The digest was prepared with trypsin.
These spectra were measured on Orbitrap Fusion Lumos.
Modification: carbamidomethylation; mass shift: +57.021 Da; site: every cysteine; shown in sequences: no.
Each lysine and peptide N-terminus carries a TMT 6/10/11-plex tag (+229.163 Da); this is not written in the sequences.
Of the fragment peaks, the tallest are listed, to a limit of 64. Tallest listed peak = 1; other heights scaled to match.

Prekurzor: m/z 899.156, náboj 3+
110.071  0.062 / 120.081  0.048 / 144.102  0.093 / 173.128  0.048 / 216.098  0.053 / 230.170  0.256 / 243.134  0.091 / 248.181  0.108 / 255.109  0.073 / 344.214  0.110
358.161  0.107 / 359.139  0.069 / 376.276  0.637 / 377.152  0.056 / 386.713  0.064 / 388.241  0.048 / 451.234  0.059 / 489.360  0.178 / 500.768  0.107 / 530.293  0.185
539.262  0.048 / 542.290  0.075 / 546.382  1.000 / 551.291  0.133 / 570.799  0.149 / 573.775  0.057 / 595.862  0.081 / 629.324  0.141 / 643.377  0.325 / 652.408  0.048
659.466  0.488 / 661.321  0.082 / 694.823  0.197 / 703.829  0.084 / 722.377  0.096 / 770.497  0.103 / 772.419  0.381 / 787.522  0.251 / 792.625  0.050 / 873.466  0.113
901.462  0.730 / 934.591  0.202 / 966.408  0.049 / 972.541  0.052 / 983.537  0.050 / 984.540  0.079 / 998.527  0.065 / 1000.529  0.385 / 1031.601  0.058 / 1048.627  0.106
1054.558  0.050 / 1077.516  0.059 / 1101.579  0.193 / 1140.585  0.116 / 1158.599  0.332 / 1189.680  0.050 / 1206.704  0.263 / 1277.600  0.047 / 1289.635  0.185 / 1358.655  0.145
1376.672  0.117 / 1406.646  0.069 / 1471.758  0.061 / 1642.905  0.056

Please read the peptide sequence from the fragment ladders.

The neutral mass is 2694.446 Da for the 3+ precursor at m/z 899.156.

y-ion series, C-terminus onward, starting at 19.018 (water plus a proton):
y1 376.276: +357.258 = K(+229.16)
y2 489.360: +113.084 = L/I
y3 546.382: +57.022 = G
y4 659.466: +113.084 = L/I
y5 787.522: +128.056 = Q
y6 934.591: +147.069 = F
y7 1048.627: +114.036 = N
y9 1206.704: +158.077 = a gap that may be A + S, or G + T (this step gives no order)
Last y -> MH+ (whole peptide): 1488.75 = a gap of unknown composition

Beginning at a proton (1.007), read the b ions from the N-terminus:
b1 344.214: +343.207 = N with the terminal +229.16
b2 530.293: +186.079 = W
b3 643.377: +113.084 = L/I
b4 772.419: +129.042 = E
b5 901.462: +129.043 = E
b6 1000.529: +99.067 = V
b7 1101.579: +101.050 = T
b8 1158.599: +57.020 = G
b9 1289.635: +131.036 = M
b10 1376.672: +87.037 = S

b 1376.672 plus y 1206.704 differs from the neutral mass plus two protons by 113.08 = L/I

These steps get as far as NWLEEVTGMSL[158.077]NFQLGLK, leaving the gaps open. Read L as L or I.

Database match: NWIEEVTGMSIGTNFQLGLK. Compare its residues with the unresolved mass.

158.077: GT, 158.069 by calculation
The peptide's calculated mass is 2694.446 Da.

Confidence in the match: 99%
Identified fragments: y1+ at 376.276; y2+ at 489.360; y3+ at 546.382; y4+ at 659.466; y5+ at 787.522; y6+ at 934.591; y7+ at 1048.627; y9+ at 1206.704; b1+ at 344.214; b2+ at 530.293; b3+ at 643.377; b4+ at 772.419; b5+ at 901.462; b6+ at 1000.529; b7+ at 1101.579; b8+ at 1158.599; b9+ at 1289.635; b10+ at 1376.672; y5-NH3+ at 770.497; y7-NH3+ at 1031.601; y9-NH3+ at 1189.680; b8-H2O+ at 1140.585; b10-H2O+ at 1358.655; b11-H2O+ at 1471.758; a5+ at 873.466; a6+ at 972.541; internal TN at 216.098; internal IE at 243.134; internal EEV at 358.161; imm(F) at 120.081; cleaved tag at 230.170